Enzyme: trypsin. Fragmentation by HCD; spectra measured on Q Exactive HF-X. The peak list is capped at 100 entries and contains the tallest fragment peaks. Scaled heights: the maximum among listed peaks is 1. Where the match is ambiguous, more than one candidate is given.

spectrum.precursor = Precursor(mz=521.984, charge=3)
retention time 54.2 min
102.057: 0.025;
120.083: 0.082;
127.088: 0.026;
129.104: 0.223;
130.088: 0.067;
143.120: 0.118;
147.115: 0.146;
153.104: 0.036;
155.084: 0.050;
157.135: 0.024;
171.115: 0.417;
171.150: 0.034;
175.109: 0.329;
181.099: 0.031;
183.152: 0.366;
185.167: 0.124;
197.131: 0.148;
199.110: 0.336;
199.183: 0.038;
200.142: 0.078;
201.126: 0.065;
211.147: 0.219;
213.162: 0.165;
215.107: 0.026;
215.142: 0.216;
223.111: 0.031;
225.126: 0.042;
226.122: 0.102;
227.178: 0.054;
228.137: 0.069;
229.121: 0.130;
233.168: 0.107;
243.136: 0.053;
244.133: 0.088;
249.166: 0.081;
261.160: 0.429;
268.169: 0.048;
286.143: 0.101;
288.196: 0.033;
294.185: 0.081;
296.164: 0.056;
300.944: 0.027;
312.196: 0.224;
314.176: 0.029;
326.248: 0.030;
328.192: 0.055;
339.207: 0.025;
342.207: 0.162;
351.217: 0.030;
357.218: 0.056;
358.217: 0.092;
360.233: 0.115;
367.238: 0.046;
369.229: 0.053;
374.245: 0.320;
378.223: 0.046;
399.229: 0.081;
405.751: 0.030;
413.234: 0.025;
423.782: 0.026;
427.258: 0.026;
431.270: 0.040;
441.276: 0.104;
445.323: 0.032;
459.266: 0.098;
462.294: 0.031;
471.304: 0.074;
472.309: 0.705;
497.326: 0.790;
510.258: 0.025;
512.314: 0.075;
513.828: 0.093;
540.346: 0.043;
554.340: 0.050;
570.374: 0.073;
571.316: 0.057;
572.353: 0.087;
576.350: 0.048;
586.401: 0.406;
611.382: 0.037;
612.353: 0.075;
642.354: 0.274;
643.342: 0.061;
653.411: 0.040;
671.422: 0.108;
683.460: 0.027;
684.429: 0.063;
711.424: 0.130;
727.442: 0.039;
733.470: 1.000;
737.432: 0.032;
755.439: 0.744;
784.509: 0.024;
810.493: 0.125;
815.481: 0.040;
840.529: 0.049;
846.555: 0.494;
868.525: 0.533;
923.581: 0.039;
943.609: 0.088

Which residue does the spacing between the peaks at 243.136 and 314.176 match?
The gap amounts to 71.040; the matching residue is alanine (A) at residue mass 71.037.

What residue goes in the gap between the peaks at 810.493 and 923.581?
The step is 113.088; leucine or isoleucine (L/I) has residue mass 113.084 and matches it.

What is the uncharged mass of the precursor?
Neutral mass = 3 × (m/z − 1.00728) = 1562.930 Da.

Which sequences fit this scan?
{"ELAVDLLVVDPPRK": "99%"}

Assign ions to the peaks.
a1 = 102.057; y1-H2O = 129.104; y1-NH3 = 130.088; y1 = 147.115; a2 = 215.142; b2-H2O = 225.126; b2 = 243.136; y4^2+ = 249.166; b3-H2O = 296.164; b3 = 314.176; y7^2+ = 405.751; y8^2+ = 462.294; y4 = 497.326; b5-H2O = 510.258; y10^2+ = 576.350; y5 = 612.353; y6 = 711.424; y7 = 810.493; y8 = 923.581
Probably mixed in: TPIFLVINK [z=2] - b2 = 199.110; y2 = 261.160; b3 = 312.196; y3 = 374.245; b4 = 459.266; b5 = 572.353; y5 = 586.401; b6 = 671.422; y6 = 733.470; b7 = 784.509; y7 = 846.555; y8 = 943.609